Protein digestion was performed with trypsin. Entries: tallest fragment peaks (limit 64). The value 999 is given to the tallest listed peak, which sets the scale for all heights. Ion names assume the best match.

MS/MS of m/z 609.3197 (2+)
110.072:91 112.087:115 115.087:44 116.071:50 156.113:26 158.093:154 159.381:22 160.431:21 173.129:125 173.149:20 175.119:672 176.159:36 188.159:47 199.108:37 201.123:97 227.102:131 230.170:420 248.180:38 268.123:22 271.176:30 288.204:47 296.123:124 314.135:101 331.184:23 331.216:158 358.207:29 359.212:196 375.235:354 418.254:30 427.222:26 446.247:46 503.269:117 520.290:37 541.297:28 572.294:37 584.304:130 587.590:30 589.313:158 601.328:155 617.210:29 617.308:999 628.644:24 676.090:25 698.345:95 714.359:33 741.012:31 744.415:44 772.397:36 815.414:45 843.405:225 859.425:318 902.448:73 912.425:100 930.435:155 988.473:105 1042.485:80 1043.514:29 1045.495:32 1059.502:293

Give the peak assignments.
175.119  y1 +R
288.204  y2 +I
375.235  y3 +S
601.328  y5 +PE
772.397  y7 +GN
859.425  y8 +S
359.212  b1 +[+229.1629]-E
446.247  b2 +S
503.269  b3 +G
617.308  b4 +N
714.359  b5 +P
843.405  b6 +E
930.435  b7 +S
1043.514  b8 +I
158.093  y1-NH3
271.176  y2-NH3
358.207  y3-NH3
584.304  y5-NH3
698.345  y6-NH3
912.425  b7-H2O
331.216  a1
418.254  a2
589.313  a4
815.414  a6
173.129  int(SI-CO)
199.108  int(PE-CO)
201.123  int(SI)
227.102  int(PE)
296.123  int(PES-H2O)
314.135  int(PES)
427.222  int(PESI)
112.087  Imm-R-NH3
230.170  tag ion

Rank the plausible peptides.
* [+229.1629]-ESGNPESIR, 99%

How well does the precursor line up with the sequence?
The theoretical value, m/z 609.3198, yields a relative error of -0.2 ppm.

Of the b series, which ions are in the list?
b1, b2, b3, b4, b5, b6, b7 and b8.

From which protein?
Ribosomal protein S6 kinase alpha-3 (RPS6KA3, P51812), residues 550 to 558.